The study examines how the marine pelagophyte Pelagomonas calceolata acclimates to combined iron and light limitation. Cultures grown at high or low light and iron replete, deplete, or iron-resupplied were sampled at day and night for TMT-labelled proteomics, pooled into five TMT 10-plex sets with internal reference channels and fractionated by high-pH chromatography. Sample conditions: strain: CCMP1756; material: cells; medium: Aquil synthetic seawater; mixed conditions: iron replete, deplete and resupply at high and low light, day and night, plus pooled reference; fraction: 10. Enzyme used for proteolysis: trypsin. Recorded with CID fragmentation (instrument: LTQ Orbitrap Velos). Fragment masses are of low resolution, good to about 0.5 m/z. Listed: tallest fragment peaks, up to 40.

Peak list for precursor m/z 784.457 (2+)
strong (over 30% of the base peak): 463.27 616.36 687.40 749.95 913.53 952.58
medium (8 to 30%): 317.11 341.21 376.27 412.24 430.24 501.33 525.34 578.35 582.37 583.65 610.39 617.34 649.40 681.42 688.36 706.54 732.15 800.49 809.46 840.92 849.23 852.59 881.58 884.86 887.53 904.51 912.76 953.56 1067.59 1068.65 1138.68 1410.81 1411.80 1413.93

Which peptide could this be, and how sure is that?
[TMT6plex]-SLADAISAFSK[TMT6plex], 99%

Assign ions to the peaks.
ion	m/z
y1	376.27
y2	463.27
y3	610.39
y4	681.42
y6	881.58
y7	952.58
y8	1067.59
y9	1138.68
b1	317.11
b2	430.24
b3	501.33
b4	616.36
b5	687.40
b6	800.49
b7	887.53
y8-H2O^2+	525.34
b2-H2O	412.24
b4 isotope	617.34
b5 isotope	688.36
y7 isotope	953.56

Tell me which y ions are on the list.
y1, y2, y3, y4, y6, y7, y8 and y9.